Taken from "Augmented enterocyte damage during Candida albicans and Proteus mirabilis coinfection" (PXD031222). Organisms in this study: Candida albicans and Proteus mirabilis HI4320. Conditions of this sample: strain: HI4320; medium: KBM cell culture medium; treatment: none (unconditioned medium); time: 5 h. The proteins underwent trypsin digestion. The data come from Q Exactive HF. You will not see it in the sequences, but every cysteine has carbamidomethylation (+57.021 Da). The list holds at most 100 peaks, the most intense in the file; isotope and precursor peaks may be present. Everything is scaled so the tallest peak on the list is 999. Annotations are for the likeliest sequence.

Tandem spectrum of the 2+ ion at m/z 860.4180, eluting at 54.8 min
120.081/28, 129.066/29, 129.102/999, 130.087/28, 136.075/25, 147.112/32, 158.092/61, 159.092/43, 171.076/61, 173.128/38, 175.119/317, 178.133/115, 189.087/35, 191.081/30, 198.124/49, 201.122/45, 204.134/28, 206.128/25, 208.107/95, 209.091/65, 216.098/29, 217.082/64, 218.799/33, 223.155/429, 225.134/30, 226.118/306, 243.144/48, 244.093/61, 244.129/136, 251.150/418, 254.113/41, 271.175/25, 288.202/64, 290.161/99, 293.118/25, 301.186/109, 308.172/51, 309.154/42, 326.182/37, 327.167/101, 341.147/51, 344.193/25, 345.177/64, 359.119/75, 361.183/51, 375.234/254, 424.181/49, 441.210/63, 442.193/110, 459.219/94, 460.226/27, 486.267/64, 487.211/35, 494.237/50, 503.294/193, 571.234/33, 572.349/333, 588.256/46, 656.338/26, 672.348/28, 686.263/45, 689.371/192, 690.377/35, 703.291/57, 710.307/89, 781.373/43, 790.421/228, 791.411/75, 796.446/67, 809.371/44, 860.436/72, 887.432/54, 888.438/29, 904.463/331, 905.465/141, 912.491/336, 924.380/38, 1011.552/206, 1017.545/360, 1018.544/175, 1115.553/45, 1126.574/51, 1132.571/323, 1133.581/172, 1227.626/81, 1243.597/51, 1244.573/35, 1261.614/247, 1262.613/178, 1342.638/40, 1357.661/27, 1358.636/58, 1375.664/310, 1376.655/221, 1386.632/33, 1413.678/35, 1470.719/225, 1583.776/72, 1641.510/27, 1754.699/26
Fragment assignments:
- y1+, 175.119
- y2+, 288.202
- y3+, 375.234
- y4+, 503.294
- y5+, 689.371
- y6+, 790.421
- y7+, 904.463
- y8+, 1017.545
- y9+, 1132.571
- y10+, 1261.614
- y11+, 1375.664
- b2+, 217.082
- b3+, 345.177
- b4+, 459.219
- b5+, 588.256
- b6+, 703.291
- y1-NH3+, 158.092
- y2-NH3+, 271.175
- y4-NH3+, 486.267
- y5-NH3+, 672.348
- y7-NH3+, 887.432
- y9-NH3+, 1115.553
- y10-H2O+, 1243.597
- y11-NH3+, 1358.636
- b3-H2O+, 327.167
- b4-H2O+, 441.210
- b4-NH3+, 442.193
- b5-NH3+, 571.234
- b6-NH3+, 686.263
- a2+, 189.087
- int. SL-CO, 173.128
- int. SL, 201.122
- int. NT, 216.098
- int. KN, 243.144
- int. NE, 244.093
- int. DK, 244.129
- int. NED, 359.119
- int. DKNE, 487.211
- W immonium, 159.092
- b4+ isotope, 460.226
- y5+ isotope, 690.377
- y7-NH3+ isotope, 888.438
- y7+ isotope, 905.465
- y8+ isotope, 1018.544
- y9+ isotope, 1133.581
- y10+ isotope, 1262.613
Call: TDKNEDLNTWQSLR, 99%
Theoretical neutral mass: 1718.8224 Da; Error: -0.5 ppm; Backbone bonds with an ion: 12 of 13; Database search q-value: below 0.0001; Protein's organism: Proteus mirabilis; Precursor neutral mass: 1718.821 Da; Residues the ladder does not order: T1-D2
Further peaks fit a co-eluting peptide: HLGADTDVPAGDIGVGAR (2+, m/z 860.93): b2+ 251.150, b3+ 308.172, b5+ 494.237, y6+ 572.349, b7+ 710.307, y10+ 912.491, y11+ 1011.552, y13+ 1227.626, y16+ 1470.719